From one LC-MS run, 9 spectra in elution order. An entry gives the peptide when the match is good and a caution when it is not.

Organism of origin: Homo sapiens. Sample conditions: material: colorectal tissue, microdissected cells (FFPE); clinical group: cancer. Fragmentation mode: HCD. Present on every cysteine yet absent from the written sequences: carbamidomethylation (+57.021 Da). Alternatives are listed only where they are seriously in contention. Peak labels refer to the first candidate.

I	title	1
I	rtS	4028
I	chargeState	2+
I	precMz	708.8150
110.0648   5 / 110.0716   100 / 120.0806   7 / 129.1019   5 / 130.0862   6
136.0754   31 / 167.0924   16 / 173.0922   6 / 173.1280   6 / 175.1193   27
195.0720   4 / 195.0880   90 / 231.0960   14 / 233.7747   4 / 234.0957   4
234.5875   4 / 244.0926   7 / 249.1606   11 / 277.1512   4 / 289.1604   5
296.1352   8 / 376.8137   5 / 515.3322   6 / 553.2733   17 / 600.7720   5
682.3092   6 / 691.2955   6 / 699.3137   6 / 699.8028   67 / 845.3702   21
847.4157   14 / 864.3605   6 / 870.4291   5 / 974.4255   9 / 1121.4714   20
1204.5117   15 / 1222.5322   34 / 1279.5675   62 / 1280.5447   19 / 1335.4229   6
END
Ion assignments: imm(H) at 110.07, imm(F) at 120.08, imm(Y) at 136.08, a2 at 167.09, y1 at 175.12, b2 at 195.09, b3 at 296.14, y4 at 553.27, y5 at 682.31, precursor-H2O^2 at 699.80, y6 at 845.37, b7 at 864.36, y7 at 974.43, y8 at 1121.47, y9-H2O at 1204.51, y9 at 1222.53, y10 at 1279.57
Candidate sequences:
1) HGTFEYEYSQR [secure, 99%]
Formula: C63H85N17O21; Calculated monoisotopic mass: 1415.6106 Da; From protein: Splicing factor, proline- and glutamine-rich (SFPQ, P23246); Organism: Homo sapiens

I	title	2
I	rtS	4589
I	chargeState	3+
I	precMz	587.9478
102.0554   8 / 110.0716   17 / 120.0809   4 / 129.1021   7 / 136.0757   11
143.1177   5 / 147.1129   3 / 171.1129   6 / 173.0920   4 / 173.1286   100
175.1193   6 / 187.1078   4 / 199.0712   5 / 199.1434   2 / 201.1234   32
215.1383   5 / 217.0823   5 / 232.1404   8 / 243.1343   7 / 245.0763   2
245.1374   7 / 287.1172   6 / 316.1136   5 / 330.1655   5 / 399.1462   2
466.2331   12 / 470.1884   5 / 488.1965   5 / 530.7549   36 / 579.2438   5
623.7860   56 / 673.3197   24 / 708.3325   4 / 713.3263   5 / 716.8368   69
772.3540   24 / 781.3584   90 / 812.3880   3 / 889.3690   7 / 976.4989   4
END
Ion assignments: imm(E) at 102.06, internal-VA-CO at 143.12, internal-VA at 171.11, a2 at 173.13, y1 at 175.12, internal-SV at 187.11, internal-ES-H2O at 199.07, b2 at 201.12, internal-LE-CO at 215.14, internal-ES at 217.08, y2 at 232.14, internal-LE at 243.13, internal-DE at 245.08, internal-ADE at 316.11, b3 at 330.17, y8^2 at 466.23, y9^2 at 530.75, y11^2 at 623.79, y12^2 at 673.32, y13^2 at 716.84, y14-H2O^2 at 772.35, y14^2 at 781.36
Candidate sequences:
1) SLESVADETSPEREGR [secure, 99%]
Formula: C70H116N22O31; Calculated monoisotopic mass: 1760.8177 Da; From protein: Biotin--protein ligase (HLCS, P50747); Organism: Homo sapiens

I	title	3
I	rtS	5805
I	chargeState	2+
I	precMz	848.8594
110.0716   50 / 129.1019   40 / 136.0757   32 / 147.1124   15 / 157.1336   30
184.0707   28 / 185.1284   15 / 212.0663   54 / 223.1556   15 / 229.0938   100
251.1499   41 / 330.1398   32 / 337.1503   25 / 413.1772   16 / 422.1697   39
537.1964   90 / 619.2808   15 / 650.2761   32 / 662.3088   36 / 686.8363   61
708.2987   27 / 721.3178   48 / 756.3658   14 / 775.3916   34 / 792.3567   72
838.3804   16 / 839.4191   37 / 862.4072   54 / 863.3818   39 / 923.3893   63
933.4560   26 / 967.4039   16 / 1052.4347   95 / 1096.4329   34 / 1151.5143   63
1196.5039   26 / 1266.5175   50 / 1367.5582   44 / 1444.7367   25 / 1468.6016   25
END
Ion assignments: y1-H2O at 129.10, y1 at 147.11, internal-AI-CO at 157.13, internal-AI at 185.13, b2-NH3 at 212.07, b2 at 229.09, b3 at 330.14, b4-H2O at 413.18, y3 at 422.17, y4 at 537.20, y5 at 650.28, y6 at 721.32, y7 at 792.36, y8 at 923.39, y9 at 1052.43, y10 at 1151.51, y11 at 1266.52, y12 at 1367.56, y13 at 1468.60
Candidate sequences:
1) NNTTDVEMAAIDCDK [secure, 99%]
Formula: C66H109N19O29S2; Calculated monoisotopic mass: 1695.7080 Da; From protein: Protein transport protein Sec24D (SEC24D, O94855); Organism: Homo sapiens

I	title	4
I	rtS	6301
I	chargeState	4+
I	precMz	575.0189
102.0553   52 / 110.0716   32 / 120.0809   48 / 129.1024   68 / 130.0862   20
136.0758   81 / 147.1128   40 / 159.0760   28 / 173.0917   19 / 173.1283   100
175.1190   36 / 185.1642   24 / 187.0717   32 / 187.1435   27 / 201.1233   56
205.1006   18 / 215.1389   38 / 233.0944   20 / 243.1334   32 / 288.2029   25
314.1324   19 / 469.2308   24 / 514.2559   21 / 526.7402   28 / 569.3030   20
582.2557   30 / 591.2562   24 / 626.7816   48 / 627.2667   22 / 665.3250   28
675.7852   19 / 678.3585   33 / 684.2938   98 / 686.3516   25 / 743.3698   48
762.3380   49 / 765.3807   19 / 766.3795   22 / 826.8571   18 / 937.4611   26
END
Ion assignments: imm(E) at 102.06, imm(H) at 110.07, y1-H2O at 129.10, y1-NH3 at 130.09, y1 at 147.11, internal-EG-CO at 159.08, a2 at 173.13, internal-EG at 187.07, internal-LT-CO at 187.14, b2 at 201.12, internal-LT at 215.14, internal-IE at 243.13, y9^2 at 469.23, b5-H2O at 514.26, y10^2 at 526.74, y11-H2O^2 at 582.26, y11^2 at 591.26, y12^2 at 626.78, y13-NH3^2 at 675.79, y13^2 at 684.29, y6 at 686.35, y7 at 743.37, y15^2 at 762.34, y16^2 at 826.86, y9 at 937.46
Candidate sequences:
1) SLTETIEGVDAEDGHGPGEQQK [secure, 99%]
Formula: C94H149N27O40; Calculated monoisotopic mass: 2296.0455 Da; From protein: Complement factor B (CFB, P00751); Organism: Homo sapiens

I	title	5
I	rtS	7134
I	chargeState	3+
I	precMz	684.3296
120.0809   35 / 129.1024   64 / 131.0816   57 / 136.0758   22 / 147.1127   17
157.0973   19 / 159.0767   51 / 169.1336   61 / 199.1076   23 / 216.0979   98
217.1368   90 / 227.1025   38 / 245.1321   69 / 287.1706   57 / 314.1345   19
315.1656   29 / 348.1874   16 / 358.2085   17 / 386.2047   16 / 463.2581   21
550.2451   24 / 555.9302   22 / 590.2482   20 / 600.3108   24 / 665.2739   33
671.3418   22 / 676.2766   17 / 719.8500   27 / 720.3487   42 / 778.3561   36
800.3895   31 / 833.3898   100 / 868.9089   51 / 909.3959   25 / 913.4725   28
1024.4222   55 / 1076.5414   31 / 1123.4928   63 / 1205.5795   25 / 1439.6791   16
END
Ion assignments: imm(F) at 120.08, y1-H2O at 129.10, a2 at 131.08, imm(Y) at 136.08, y1 at 147.11, internal-GV at 157.10, b2 at 159.08, internal-PE-CO at 199.11, b3 at 216.10, internal-PE at 227.10, y3-H2O at 287.17, internal-PES at 314.13, b4 at 315.17, a5 at 358.21, b5 at 386.20, internal-PESFE at 590.25, y6 at 600.31, y7 at 671.34, y13^2 at 720.35, y8 at 800.39, y15^2 at 833.39, y16^2 at 868.91, y9 at 913.47, y10 at 1076.54, y11 at 1205.58, y13 at 1439.68
Candidate sequences:
1) SAGVAPESFEYIEAHGTGTK [secure, 99%]
Formula: C90H135N23O32; Calculated monoisotopic mass: 2049.9643 Da; From protein: Fatty acid synthase (FASN, P49327); Organism: Homo sapiens
Looks chimeric with: IMVDMLDSDGSGK, 2+, precursor 684.31. Ions: b2 at 245.13, y4 at 348.19, y6 at 550.25, y7 at 665.27, y8 at 778.36, y9 at 909.40, y10 at 1024.42, y11 at 1123.49

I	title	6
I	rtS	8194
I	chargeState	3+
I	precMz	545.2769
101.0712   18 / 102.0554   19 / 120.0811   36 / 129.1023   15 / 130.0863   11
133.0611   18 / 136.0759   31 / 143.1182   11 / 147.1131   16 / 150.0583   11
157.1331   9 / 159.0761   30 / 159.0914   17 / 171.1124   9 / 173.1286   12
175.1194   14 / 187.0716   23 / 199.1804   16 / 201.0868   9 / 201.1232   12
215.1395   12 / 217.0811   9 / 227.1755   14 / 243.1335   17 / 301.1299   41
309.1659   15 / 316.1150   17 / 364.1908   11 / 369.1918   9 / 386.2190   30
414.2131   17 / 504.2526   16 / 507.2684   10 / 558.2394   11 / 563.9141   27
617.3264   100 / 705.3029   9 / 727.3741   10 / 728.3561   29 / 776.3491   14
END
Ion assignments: imm(Q) at 101.07, imm(E) at 102.06, imm(F) at 120.08, y1-H2O at 129.10, y1-NH3 at 130.09, y1 at 147.11, a2 at 159.08, b2 at 187.07, internal-AE at 201.09, internal-EL-CO at 215.14, internal-EL at 243.13, y6^2 at 309.17, b3 at 316.12, y7-H2O^2 at 364.19, b5 at 558.24, y6 at 617.33, b6 at 705.30, y7-H2O at 727.37, y7-NH3 at 728.36, b7 at 776.35
Candidate sequences:
1) DAELEFAIQPNTTGK [secure, 99%]
Formula: C71H112N18O26; Calculated monoisotopic mass: 1632.7995 Da

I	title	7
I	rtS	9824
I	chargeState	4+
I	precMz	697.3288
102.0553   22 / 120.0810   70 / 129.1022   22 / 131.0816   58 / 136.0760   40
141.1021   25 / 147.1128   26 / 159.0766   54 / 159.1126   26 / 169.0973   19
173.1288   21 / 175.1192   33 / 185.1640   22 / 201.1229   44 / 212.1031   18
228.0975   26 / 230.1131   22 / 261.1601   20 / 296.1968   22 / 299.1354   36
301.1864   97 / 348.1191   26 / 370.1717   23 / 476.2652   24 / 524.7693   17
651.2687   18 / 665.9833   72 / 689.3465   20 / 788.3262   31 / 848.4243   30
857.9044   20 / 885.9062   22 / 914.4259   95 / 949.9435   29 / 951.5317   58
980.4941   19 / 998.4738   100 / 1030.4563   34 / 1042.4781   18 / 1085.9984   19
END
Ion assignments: imm(E) at 102.06, a2 at 131.08, internal-PA-CO at 141.10, b2 at 159.08, internal-PA at 169.10, y1 at 175.12, internal-ASA-H2O at 212.10, b3-H2O at 228.10, internal-ASA at 230.11, b4-H2O at 299.14, y5 at 651.27, y19^3 at 665.98, y6 at 788.33, y16^2 at 885.91, y17^2 at 914.43, y18^2 at 949.94, y19^2 at 998.47, y8 at 1030.46
Candidate sequences:
1) SASASAAASSPAGGGAEALELLEHCGVCR [probable, 90%]
Formula: C112H184N36O43S2; Calculated monoisotopic mass: 2785.2759 Da; From protein: Transcription intermediary factor 1-beta (TRIM28, Q13263); Organism: Homo sapiens

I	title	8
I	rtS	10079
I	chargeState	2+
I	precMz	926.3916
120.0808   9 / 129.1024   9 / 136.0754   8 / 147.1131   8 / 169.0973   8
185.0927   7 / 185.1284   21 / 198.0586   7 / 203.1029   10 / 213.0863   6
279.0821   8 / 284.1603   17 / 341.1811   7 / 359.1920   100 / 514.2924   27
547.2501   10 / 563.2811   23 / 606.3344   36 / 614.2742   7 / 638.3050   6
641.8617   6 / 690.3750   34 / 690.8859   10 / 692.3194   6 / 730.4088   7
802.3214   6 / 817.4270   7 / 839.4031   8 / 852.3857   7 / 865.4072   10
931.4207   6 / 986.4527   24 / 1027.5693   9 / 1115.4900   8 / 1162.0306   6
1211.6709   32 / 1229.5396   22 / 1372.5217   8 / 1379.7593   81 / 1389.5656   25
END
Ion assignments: imm(F) at 120.08, y1-H2O at 129.10, y1 at 147.11, b2 at 185.13, y3-H2O at 341.18, y3 at 359.19, y5 at 563.28, y6 at 692.32, b7-CH4SO at 802.32, y7 at 839.40, y8 at 986.45, y9 at 1115.49, y10 at 1229.54, y11 at 1389.57
Candidate sequences:
1) IAMM[Oxidation]CNEFFEGFPDK [favoured, 75%]
2) IAM[Oxidation]MCNEFFEGFPDK [outside chance, 20%]
These differ only in where the modification sits.
From protein: Protein S100-A4 (S100A4, P26447); Organism: Homo sapiens

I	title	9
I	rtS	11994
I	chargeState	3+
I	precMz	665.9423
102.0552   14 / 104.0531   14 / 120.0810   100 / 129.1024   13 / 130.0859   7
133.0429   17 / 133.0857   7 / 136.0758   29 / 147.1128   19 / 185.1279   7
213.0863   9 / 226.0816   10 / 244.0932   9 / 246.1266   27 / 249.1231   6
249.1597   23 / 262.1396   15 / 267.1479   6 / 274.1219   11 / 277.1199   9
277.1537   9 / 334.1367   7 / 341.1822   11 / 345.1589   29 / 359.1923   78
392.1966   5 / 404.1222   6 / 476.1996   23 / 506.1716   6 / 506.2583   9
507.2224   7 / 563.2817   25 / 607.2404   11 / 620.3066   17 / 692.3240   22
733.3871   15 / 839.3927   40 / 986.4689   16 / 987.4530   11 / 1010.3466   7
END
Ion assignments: imm(E) at 102.06, imm(M) at 104.05, imm(F) at 120.08, y1-H2O at 129.10, y1-NH3 at 130.09, a1 at 133.04, y1 at 147.11, internal-IA at 185.13, internal-PD at 213.09, internal-NE-H2O at 226.08, internal-NE at 244.09, a2 at 246.13, internal-EF-CO at 249.12, y2 at 262.14, b2 at 274.12, internal-EF at 277.12, internal-FEG at 334.14, y3-H2O at 341.18, b3 at 345.16, y3 at 359.19, internal-CNE at 404.12, b4 at 476.20, y4 at 506.26, y5 at 563.28, b5 at 607.24, y6 at 692.32, y7 at 839.39, y8 at 986.47, b8 at 1010.35
Candidate sequences:
1) CIAMMCNEFFEGFPDK [secure, 99%]
Formula: C87H126N20O26S4; Calculated monoisotopic mass: 1994.8035 Da; From protein: Protein S100-A4 (S100A4, P26447); Organism: Homo sapiens